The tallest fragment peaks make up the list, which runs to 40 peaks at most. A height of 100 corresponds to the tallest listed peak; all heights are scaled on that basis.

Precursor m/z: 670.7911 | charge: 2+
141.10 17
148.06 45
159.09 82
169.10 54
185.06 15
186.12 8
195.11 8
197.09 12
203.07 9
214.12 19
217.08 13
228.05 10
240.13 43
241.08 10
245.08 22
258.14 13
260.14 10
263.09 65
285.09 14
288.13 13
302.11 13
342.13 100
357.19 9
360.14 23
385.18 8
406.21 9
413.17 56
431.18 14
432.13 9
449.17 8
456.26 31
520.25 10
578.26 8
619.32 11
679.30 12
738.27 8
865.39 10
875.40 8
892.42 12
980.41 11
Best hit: VNK[GG]YGDTWDE (firm, 99%)
Chemical formula: C58H81N15O22
Monoisotopic mass: 1339.5681 Da
Error: -0.3 ppm
Protein's organism: Homo sapiens
Neutral mass: 1339.568 Da
Stretches of unproven order: V1-N2, G5-T7
Ions assigned: 159.09 (immonium W), 263.09 (y2), 148.06 (y1), 456.26 (b3), 245.08 (y2-H2O), 214.12 (b2), 197.09 (b2-NH3), 892.42 (b7), 619.32 (b4), 520.25 (int. NK[GG]Y), 449.17 (y3), 186.12 (a2), 578.26 (int. K[GG]YGD), 875.40 (b7-NH3)

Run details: Taxon: Homo sapiens. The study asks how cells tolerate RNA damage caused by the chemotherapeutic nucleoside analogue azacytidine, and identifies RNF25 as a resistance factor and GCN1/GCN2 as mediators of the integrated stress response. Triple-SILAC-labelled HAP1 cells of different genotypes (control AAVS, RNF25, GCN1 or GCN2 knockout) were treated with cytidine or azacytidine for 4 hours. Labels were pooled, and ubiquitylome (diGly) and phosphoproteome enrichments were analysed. The sample: strain: HAP1; material: cells; dose: 5 µM; time: 4 hours; extract: diGly (ubiquitin remnant) peptide enrichment. The protease used was trypsin. The mass spectrometer used was Q Exactive Plus, with HCD as the fragmentation method.